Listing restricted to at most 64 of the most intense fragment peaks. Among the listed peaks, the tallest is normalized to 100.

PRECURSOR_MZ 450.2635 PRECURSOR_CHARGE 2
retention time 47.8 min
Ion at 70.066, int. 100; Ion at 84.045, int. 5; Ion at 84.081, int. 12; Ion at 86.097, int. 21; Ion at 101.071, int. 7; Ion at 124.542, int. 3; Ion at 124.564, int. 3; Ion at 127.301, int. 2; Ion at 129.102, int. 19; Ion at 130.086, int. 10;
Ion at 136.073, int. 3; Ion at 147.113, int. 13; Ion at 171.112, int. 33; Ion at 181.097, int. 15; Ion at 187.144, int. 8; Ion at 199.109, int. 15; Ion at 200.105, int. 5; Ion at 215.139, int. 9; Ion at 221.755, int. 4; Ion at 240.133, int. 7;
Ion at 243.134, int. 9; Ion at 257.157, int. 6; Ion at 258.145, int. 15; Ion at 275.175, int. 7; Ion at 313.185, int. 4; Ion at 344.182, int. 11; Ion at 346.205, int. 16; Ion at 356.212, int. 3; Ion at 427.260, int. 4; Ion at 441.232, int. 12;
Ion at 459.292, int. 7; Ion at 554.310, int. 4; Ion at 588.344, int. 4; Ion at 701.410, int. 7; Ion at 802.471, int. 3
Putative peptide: PTLEIAQK (firm, 99%)
Theoretical neutral mass: 898.5124 Da
Explained intensity: 91%
Bonds covered: 7 of 7
Protein match: Tyrosine-protein kinase CpsD (cpsD, Q9AHD2)
Measured neutral mass: 898.512 Da
Order not fixed by the main ion series: none
Fragment assignments: Imm-P at 70.066, a2 at 171.112, Imm-L/I at 86.097, y1-H2O at 129.102, y3 at 346.205, b2 at 199.109, b2-H2O at 181.097, y2-NH3 at 258.145, y1 at 147.113, b4 at 441.232, Imm-K-NH3 at 84.081, TLE internal at 344.182, y1-NH3 at 130.086, LE internal at 243.134, TL internal at 215.139, TL-CO internal at 187.144, y4 at 459.292, y6 at 701.410, y2 at 275.175, Imm-Q at 101.071, AQ internal at 200.105, Imm-E-H2O at 84.045, y5 at 588.344, IAQ internal at 313.185, b5 at 554.310, y7 at 802.471

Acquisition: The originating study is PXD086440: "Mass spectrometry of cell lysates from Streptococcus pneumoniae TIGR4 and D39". Organisms in this study: Streptococcus pneumoniae TIGR4 and Streptococcus pneumoniae D39. The proteins were cleaved with trypsin. Setup: Q Exactive HF, HCD.